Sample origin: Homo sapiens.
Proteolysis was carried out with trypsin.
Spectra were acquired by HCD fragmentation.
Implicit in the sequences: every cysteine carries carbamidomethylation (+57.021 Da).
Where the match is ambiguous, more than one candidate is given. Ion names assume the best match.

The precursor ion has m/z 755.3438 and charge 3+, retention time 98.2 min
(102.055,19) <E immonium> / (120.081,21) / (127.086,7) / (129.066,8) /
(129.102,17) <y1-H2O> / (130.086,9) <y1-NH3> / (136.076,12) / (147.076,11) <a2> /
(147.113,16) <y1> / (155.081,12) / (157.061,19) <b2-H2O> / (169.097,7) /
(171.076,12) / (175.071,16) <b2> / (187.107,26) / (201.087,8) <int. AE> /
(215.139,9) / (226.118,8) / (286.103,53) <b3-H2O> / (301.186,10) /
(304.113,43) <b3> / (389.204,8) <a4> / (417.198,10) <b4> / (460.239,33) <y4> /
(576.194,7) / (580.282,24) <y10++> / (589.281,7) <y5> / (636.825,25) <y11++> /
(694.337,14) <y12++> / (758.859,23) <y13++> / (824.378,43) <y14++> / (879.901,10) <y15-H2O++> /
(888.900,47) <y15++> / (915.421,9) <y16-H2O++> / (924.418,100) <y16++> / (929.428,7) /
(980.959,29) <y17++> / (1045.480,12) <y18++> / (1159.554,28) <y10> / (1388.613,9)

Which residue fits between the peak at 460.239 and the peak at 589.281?
The difference is 129.042, which corresponds to glutamate (E), residue mass 129.043.

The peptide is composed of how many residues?
20 amino acid residues.

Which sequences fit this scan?
SSEIAEMEDIPSRTEEPSEK (near certain)

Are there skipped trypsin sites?
1 skipped, after R13.

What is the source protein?
Unconventional myosin-Va (MYO5A, Q9Y4I1), residues 1127 to 1146.

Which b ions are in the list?
b2, b3 and b4.

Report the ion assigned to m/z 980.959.
m/z 980.959 represents y17++, namely the last 17 residues (IAEMEDIPSRTEEPSEK), charge 2+.